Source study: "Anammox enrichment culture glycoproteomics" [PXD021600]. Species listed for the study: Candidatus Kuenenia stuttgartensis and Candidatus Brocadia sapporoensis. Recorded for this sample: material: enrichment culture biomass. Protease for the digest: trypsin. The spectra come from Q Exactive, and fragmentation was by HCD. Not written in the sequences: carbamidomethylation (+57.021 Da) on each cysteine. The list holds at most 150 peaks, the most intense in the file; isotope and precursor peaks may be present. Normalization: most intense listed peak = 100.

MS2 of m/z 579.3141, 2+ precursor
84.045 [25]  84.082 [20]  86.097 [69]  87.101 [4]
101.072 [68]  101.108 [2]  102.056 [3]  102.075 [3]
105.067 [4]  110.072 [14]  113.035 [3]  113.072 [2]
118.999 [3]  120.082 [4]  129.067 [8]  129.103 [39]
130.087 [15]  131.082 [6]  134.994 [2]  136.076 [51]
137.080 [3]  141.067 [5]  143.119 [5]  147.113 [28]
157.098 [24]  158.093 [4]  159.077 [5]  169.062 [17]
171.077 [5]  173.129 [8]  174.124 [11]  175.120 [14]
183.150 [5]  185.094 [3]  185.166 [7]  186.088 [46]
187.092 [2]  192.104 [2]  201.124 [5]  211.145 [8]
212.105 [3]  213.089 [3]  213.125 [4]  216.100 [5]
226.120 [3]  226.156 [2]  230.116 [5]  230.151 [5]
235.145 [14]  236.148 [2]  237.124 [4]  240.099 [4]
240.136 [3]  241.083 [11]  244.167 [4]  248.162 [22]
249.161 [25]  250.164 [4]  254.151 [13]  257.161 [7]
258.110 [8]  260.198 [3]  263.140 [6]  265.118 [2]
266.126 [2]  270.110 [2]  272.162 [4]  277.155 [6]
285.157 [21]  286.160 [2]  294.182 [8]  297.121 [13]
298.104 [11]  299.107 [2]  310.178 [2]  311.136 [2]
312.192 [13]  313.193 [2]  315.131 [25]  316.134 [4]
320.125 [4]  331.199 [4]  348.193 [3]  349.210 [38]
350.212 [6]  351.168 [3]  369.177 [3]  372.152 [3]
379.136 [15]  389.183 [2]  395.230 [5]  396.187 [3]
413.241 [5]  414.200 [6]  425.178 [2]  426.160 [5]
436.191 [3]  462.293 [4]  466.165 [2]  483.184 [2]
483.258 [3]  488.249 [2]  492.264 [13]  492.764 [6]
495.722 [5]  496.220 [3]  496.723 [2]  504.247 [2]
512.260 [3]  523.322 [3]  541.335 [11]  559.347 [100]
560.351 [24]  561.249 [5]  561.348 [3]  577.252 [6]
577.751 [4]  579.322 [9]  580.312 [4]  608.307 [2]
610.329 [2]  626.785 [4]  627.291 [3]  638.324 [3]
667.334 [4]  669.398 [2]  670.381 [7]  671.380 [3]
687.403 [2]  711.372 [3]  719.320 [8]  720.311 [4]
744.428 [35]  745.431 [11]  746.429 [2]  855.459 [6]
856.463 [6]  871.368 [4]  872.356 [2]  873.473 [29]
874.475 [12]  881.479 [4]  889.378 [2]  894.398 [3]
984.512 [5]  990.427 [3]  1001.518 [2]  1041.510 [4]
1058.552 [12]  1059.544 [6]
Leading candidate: VGQEGQPLTTK, probability 0.99
Mods: none
Chemical formula: C49H84N14O18
Calculated monoisotopic mass: 1156.6088 Da
Bonds covered: 10 of 10
Measured neutral mass: 1156.614 Da
Stretches of unproven order: none
Fragment annotation:
m/z 84.045: imm(E-H2O)
m/z 84.082: imm(K-NH3)
m/z 86.097: imm(L/I)
m/z 87.101: imm(L/I) M+1
m/z 101.072: imm(Q)
m/z 101.108: imm(K)
m/z 102.056: imm(E)
m/z 102.075: imm(Q) M+1
m/z 129.103: a2
m/z 130.087: y1-NH3
m/z 147.113: y1
m/z 157.098: b2
m/z 158.093: int(GQ-CO)
m/z 183.150: int(PL-CO)
m/z 186.088: int(GQ)
m/z 187.092: int(GQ) M+1
m/z 211.145: int(PL)
m/z 226.120: int(QP)
m/z 230.116: int(QE-CO)
m/z 230.151: y2-H2O
m/z 240.099: int(QE-H2O)
m/z 248.162: y2
m/z 257.161: a3
m/z 258.110: int(QE)
m/z 285.157: b3
m/z 286.160: b3 M+1
m/z 294.182: int(PLT-H2O)
m/z 297.121: int(GQE-H2O)
m/z 312.192: int(PLT)
m/z 313.193: int(PLT) M+1
m/z 315.131: int(GQE)
m/z 316.134: int(GQE) M+1
m/z 331.199: y3-H2O
m/z 349.210: y3
m/z 350.212: y3 M+1
m/z 372.152: int(GQEG)
m/z 396.187: b4-H2O
m/z 413.241: int(PLTT)
m/z 414.200: b4
m/z 462.293: y4
m/z 492.264: y9-H2O(2+)
m/z 492.764: y9-H2O(2+) M+1
m/z 541.335: y5-H2O
m/z 559.347: y5
m/z 560.351: y5 M+1
m/z 669.398: y6-H2O
m/z 670.381: y6-NH3
m/z 671.380: y6-NH3 M+1
m/z 687.403: y6
m/z 744.428: y7
m/z 745.431: y7 M+1
m/z 746.429: y7 M+2
m/z 855.459: y8-H2O
m/z 856.463: y8-H2O M+1
m/z 873.473: y8
m/z 874.475: y8 M+1
m/z 984.512: y9-NH3
m/z 1058.552: y10